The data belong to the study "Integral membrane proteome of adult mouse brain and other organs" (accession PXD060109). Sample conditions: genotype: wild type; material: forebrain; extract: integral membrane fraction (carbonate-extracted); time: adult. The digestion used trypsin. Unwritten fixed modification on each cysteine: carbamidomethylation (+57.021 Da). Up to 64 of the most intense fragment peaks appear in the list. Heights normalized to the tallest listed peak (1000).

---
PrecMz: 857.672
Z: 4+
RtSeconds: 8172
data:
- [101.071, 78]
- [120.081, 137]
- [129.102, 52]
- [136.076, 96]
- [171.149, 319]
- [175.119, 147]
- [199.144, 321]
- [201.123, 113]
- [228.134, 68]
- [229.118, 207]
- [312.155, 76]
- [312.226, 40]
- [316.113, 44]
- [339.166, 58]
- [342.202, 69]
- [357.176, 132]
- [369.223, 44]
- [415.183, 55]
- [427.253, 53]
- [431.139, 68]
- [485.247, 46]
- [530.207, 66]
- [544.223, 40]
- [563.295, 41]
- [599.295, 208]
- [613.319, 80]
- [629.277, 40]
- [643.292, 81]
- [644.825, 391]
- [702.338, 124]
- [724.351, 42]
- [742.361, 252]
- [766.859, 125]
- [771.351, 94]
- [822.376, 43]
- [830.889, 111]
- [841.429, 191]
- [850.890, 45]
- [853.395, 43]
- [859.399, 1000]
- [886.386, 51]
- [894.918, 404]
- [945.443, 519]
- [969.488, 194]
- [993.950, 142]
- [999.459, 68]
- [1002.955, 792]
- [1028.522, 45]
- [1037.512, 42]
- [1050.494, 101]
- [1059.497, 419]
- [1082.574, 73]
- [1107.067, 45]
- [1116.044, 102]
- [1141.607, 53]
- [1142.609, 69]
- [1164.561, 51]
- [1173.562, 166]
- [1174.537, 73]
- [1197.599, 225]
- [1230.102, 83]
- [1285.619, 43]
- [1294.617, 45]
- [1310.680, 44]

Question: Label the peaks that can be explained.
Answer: 101.071: Q immonium | 120.081: F immonium | 136.076: Y immonium | 171.149: a2 | 175.119: y1 | 199.144: b2 | 201.123: int(LD-28) | 228.134: int(VQ) | 229.118: int(LD) | 312.226: b3 | 316.113: int(GEE) | 339.166: int(EVQ-18) | 342.202: int(IDI) | 357.176: int(EVQ) | 415.183: int(LDGE) | 427.253: b4 | 431.139: int(DGEE) | 485.247: y3 | 563.295: y9^2 | 599.295: y4 | 613.319: b6 | 644.825: y10^2 | 702.338: y11^2 | 724.351: b7-18 | 742.361: b7 | 766.859: y12^2 | 822.376: y13-17^2 | 830.889: y13^2 | 841.429: b8 | 850.890: y14-17^2 | 853.395: y6-17 | 859.399: y14^2 | 894.918: y15^2 | 945.443: y16^2 | 969.488: b9 | 993.950: y17-18^2 | 1002.955: y17^2 | 1037.512: y8-17 | 1050.494: y18-18^2 | 1059.497: y18^2 | 1082.574: b10 | 1116.044: y19^2 | 1173.562: y20^2 | 1197.599: b11 | 1230.102: y21^2 | 1285.619: y22-17^2 | 1310.680: b12

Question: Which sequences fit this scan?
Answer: VVLDGEEVQIDILDTAGQEDYAAIRDNYFR, very strong, 99%

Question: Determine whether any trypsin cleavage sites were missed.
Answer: 1, on the C-terminal side of R25.

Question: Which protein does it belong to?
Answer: Ras-related protein Ral-A (Rala, P63321), residues 55 to 84; number of other genes with the same peptide: 1.

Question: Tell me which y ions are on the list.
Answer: y1, y3, y4, y9, y10, y11, y12, y13, y14, y15, y16, y17, y18, y19, y20 and y21.